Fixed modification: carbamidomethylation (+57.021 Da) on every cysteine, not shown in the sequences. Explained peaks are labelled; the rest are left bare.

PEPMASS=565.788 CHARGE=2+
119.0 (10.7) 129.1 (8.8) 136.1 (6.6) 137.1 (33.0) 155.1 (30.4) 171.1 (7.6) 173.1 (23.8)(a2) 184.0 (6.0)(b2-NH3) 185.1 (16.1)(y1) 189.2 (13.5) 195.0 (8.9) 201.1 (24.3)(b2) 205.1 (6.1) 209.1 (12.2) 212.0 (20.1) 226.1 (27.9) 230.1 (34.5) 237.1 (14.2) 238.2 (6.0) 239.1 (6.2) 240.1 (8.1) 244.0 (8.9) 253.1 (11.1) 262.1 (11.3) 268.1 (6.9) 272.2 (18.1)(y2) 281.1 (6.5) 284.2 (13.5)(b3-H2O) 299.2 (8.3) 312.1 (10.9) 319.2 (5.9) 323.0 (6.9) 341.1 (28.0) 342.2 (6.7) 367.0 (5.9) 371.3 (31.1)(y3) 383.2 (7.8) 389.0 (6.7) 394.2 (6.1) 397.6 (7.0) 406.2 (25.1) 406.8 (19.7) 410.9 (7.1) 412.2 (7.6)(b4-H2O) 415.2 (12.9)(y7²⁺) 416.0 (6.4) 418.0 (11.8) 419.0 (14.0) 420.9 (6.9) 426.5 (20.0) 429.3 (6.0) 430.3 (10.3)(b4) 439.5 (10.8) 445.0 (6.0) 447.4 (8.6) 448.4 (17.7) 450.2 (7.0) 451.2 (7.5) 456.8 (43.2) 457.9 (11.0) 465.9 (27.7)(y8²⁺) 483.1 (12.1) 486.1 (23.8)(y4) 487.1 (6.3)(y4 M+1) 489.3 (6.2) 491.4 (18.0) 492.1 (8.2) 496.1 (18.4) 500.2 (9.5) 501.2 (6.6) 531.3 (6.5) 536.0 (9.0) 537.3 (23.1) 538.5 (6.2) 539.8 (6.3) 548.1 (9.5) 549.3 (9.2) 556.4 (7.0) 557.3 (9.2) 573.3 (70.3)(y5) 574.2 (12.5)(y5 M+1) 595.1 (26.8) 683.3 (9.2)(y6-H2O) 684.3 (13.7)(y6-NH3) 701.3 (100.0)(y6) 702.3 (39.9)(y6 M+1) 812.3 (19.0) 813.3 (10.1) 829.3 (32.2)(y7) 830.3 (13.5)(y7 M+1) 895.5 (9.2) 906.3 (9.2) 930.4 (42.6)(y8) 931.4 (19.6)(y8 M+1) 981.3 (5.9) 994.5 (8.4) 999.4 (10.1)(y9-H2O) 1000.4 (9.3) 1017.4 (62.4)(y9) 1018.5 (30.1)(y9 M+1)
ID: ISTQQSDVSR(+10.01)
Probability correct: 0.99
Mods: a heavy SILAC label on R10
Molecular formula: C38[13C]6H77N11[15N]4O19
Bond coverage: 9 of 9
From protein: DNA-directed RNA polymerase I subunit RPA135 (RPA135, P22138)
Position in protein: 551-560
Species: Saccharomyces cerevisiae
Precursor neutral mass: 1129.561 Da
Order not shown by the fragments: none

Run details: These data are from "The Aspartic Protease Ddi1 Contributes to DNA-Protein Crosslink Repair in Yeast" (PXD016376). Sample: Saccharomyces cerevisiae. The sample: material: chromatin fraction. Digestion of the proteins employed trypsin. The fragmentation method was HCD, and the measurements were made on Orbitrap Fusion. The fragment scans are low resolution (about ±0.5 m/z).